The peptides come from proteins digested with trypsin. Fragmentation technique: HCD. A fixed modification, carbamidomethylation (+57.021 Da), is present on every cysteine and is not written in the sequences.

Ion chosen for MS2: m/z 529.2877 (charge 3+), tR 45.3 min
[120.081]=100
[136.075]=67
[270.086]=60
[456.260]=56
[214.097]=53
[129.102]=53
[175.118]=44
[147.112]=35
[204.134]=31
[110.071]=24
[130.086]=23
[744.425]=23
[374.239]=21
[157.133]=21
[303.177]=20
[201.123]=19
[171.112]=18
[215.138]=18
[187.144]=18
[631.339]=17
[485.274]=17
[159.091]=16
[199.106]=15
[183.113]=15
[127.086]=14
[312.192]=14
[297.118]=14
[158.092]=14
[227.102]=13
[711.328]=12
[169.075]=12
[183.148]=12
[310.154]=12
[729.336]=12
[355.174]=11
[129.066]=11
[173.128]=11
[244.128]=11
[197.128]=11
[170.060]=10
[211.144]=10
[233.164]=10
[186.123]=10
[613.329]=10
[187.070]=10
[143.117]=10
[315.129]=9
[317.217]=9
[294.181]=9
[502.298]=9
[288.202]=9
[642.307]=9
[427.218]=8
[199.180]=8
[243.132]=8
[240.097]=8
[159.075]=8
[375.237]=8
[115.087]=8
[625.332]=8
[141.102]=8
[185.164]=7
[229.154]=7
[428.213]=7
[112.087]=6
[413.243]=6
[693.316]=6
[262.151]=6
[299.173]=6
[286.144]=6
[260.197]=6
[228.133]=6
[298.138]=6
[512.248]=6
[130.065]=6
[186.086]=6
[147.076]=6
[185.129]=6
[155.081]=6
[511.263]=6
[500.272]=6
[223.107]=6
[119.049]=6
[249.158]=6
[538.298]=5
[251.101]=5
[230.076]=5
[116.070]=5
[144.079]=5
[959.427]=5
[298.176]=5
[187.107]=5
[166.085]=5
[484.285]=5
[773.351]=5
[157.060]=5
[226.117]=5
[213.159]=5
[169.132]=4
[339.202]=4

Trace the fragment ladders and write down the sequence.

Precursor at m/z 529.2877 and 3+, hence neutral mass 1584.841 Da.

With water plus a proton (19.018) as the starting point, the y ladder from the C-terminus reads:
y1 147.112: +128.094 = K
y2 204.134: +57.022 = G
y3 317.217: +113.083 = L/I
y4 374.239: +57.022 = G
y5 502.298: +128.059 = Q
y6 631.339: +129.041 = E
y7 744.425: +113.086 = L/I
From the last y ion to the whole peptide (MH+): 841.42 = residues not identified by this step

b fragments, read from the N-terminus, starting with one proton (1.007):
b2 199.106: +198.099 = a gap (could be P + T, in either order)
b3 312.192: +113.086 = L/I
b4 413.243: +101.051 = T
b6 642.307: +229.064 = a gap (could be D + N, in either order)
b7 729.336: +87.029 = S

The complement of y 744.425 lies 113.09 from b 729.336: L/I

That gives [gap 198.099]LT[gap 229.064]SLLEQGLGK; these steps do not settle the rest. Leu and Ile weigh the same, so both are written L.

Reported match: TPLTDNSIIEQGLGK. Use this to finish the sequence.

198.099: TP, 198.100 by calculation
229.064: DN, 229.070 by calculation
The peptide's calculated mass is 1584.836 Da.

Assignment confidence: 0.99
Peaks accounted for: y1-H2O at 129.102; y1 at 147.112; y2 at 204.134; y1-NH3 at 130.086; y7 at 744.425; y4 at 374.239; a2 at 171.112; y6 at 631.339; y5-NH3 at 485.274; b2 at 199.106; b3 at 312.192; EQG-H2O internal at 297.118; b7-H2O at 711.328; b7 at 729.336; y2-H2O at 186.123; y6-H2O at 613.329; EQG internal at 315.129; y3 at 317.217; b3-H2O at 294.181; y5 at 502.298; b6 at 642.307; PLTD internal at 427.218; IEQG internal at 428.213; b4 at 413.243; QGL internal at 299.173; GLG internal at 228.133; y2-NH3 at 187.107